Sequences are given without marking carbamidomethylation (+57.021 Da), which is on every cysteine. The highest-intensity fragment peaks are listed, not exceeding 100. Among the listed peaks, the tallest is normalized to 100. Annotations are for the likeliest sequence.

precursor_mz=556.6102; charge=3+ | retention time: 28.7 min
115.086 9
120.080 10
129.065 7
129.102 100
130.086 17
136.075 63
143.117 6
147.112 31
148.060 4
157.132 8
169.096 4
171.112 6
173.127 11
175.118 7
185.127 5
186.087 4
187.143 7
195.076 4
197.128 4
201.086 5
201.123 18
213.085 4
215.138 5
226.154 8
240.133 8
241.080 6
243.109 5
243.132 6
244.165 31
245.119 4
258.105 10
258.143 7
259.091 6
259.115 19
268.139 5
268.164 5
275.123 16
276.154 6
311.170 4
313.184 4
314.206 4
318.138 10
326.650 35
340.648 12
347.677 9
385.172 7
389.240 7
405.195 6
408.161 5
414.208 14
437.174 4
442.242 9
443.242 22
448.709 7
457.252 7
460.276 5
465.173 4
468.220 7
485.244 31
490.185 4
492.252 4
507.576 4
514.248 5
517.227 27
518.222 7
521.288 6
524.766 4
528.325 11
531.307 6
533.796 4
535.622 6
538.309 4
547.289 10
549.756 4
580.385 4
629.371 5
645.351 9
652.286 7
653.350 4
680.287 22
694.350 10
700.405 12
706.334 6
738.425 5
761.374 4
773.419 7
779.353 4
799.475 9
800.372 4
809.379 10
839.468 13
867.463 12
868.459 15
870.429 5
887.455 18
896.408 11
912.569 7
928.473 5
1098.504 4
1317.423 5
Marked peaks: y1 (147.112), y2 (276.154), y3 (389.240), y4 (460.276), y5 (531.307), y6 (645.351), y8 (773.419), y9 (887.455), b2 (275.123), b4 (517.227), b4++ (259.115), b5 (680.287), b5++ (340.648), b6 (779.353), y1-H2O (129.102), y1-NH3 (130.086), y2-H2O (258.143), y4-NH3 (443.242), y9-NH3 (870.429), b3-H2O (385.172), internal-NGA (243.109), Y immonium (136.075)
Call: HHQNYVNGANAALEK at M+2
Reliability: confident, 99%
PTMs: none
Formula: C71H108N24O23
Calculated monoisotopic mass: 1664.8019 Da
Bonds covered: 11 of 14

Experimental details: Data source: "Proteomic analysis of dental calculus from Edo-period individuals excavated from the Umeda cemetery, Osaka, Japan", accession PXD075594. Sample details: organism: Homo sapiens; material: dental calculus (archaeological). The digestion used trypsin. Recorded with HCD fragmentation (instrument: Q Exactive Plus).